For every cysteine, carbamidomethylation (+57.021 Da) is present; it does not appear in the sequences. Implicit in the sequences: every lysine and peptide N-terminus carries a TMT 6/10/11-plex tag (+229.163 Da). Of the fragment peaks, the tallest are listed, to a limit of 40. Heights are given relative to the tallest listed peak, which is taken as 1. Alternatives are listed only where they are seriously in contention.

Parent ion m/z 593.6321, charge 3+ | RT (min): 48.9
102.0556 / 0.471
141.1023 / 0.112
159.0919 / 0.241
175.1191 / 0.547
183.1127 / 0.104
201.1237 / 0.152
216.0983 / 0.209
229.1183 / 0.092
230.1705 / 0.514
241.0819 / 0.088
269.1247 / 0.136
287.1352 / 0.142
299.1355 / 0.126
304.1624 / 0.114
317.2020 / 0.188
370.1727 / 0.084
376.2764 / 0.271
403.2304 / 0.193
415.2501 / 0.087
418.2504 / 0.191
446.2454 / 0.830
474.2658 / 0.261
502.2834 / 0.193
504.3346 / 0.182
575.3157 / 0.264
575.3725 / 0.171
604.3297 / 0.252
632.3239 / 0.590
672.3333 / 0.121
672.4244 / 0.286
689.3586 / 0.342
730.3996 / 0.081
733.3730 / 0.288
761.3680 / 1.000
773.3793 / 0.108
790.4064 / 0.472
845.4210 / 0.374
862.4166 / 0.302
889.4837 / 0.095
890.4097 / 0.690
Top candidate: SEWEEVTNTAVER - 99%
PTMs: only the fixed ones
Chemical formula: C73[13C]4H120N19[15N]O28
Share of listed intensity explained: 79%
Observed mass: 1777.874 Da
Stretches of unproven order: none
Annotation:
immonium E: 102.0556
immonium W: 159.0919
y1: 175.1191
internal-VT-H2O: 183.1127
internal-VT: 201.1237
internal-TN: 216.0983
internal-EV: 229.1183
whole tag: 230.1705
y2-NH3: 287.1352
y2: 304.1624
b1: 317.2020
y3: 403.2304
a2: 418.2504
b2: 446.2454
y4: 474.2658
y5: 575.3157
a3: 604.3297
b3: 632.3239
y6-NH3: 672.3333
y6: 689.3586
a4: 733.3730
b4: 761.3680
y7-NH3: 773.3793
y7: 790.4064
a5: 862.4166
b5: 890.4097

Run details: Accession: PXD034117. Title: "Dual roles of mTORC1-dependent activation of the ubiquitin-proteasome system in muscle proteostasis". Organism of origin: Mus musculus. Experimental condition: material: skeletal muscle. Proteins were cut into peptides with trypsin. These spectra were measured on Q Exactive HF.